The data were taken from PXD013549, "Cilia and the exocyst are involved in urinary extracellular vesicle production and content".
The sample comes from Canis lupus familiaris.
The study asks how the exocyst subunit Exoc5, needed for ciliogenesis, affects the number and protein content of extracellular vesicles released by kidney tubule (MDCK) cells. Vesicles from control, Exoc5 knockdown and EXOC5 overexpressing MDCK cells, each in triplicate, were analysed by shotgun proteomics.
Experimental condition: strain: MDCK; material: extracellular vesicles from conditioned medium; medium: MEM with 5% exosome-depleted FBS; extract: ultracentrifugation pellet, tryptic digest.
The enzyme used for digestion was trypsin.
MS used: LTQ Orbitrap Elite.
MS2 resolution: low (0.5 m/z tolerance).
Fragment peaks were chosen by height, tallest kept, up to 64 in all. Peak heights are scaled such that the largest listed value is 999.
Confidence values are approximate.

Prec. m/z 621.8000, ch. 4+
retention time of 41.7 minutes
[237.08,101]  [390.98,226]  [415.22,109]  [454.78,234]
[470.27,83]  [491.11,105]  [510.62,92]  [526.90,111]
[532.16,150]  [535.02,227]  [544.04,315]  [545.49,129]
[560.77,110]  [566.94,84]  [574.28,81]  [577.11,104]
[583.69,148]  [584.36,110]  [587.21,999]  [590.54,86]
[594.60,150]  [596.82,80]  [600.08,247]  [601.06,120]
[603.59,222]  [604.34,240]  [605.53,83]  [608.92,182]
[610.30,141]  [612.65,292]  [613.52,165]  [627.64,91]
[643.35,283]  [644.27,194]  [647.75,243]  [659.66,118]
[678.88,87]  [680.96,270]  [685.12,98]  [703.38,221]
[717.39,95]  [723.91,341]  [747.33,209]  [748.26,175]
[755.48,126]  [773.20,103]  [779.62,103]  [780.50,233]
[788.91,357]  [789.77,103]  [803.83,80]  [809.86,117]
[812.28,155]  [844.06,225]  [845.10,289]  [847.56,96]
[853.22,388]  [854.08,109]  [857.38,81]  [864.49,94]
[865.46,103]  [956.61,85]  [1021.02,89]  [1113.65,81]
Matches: {"REEEVHQVC[Carbamidomethyl]THSQQYQQAVK": "99%"}
Formula: C103H162N34O36S | Error: +3.9 ppm | Intensity explained: 25% | Precursor neutral mass: 2483.171 Da | Stretches of unproven order: R1-E3, V8-C9, T10-H11, S12-Q13, Q14-Y15, Q16-K20
Peak annotations: b6++ at 390.98, b3+ at 415.22, b7++ at 454.78, b4+ at 544.04, b9++ at 584.36, b5+ at 643.35, y11++ at 659.66, b11++ at 703.38, b12++ or b18+++ at 747.33, y13++ at 788.91, y14++ at 853.22, y7+ at 864.49, b15++ at 956.61